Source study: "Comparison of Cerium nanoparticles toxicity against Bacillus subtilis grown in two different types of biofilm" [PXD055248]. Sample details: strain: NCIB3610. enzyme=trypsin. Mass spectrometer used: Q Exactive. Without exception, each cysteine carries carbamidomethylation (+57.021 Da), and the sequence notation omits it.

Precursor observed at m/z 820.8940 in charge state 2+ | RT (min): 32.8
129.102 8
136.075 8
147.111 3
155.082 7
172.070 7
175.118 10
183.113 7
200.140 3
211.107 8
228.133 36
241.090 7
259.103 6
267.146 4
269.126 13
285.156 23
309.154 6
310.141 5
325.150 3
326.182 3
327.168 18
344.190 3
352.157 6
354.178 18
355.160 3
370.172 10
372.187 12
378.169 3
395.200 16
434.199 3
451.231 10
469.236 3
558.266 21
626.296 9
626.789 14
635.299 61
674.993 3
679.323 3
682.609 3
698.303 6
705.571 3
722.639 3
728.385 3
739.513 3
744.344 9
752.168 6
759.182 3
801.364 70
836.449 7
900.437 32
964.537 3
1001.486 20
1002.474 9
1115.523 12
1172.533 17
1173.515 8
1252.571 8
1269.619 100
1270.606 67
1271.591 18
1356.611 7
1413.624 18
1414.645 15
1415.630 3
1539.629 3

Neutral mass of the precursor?
1639.773 Da, found by subtracting 1.00728 from the m/z and multiplying the difference by 2.

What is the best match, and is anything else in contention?
LNGSPGNTVGWYGYR
Chance of being right: 99%

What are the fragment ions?
mz,ion
175.118,y1 +R
395.200,y3 +GY
558.266,y4 +Y
744.344,y5 +W
801.364,y6 +G
900.437,y7 +V
1001.486,y8 +T
1115.523,y9 +N
1172.533,y10 +G
1269.619,y11 +P
635.299,y11++
1356.611,y12 +S
228.133,b2 +LN
285.156,b3 +G
372.187,b4 +S
469.236,b5 +P
1252.571,y11-NH3
626.296,y11-H2O++
626.789,y11-NH3++
211.107,b2-NH3
267.146,b3-H2O
354.178,b4-H2O
355.160,b4-NH3
451.231,b5-H2O
200.140,a2
344.190,a4
155.082,int. PG
172.070,int. NG
241.090,int. NGS-H2O
259.103,int. NGS
370.172,int. PGNT
136.075,immonium Y

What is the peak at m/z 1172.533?
That's y10 at m/z 1172.533, in other words the last 10 residues (GNTVGWYGYR), charge 1+.

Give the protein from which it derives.
Extracellular metalloprotease (mpr, P39790), residues 201 to 215.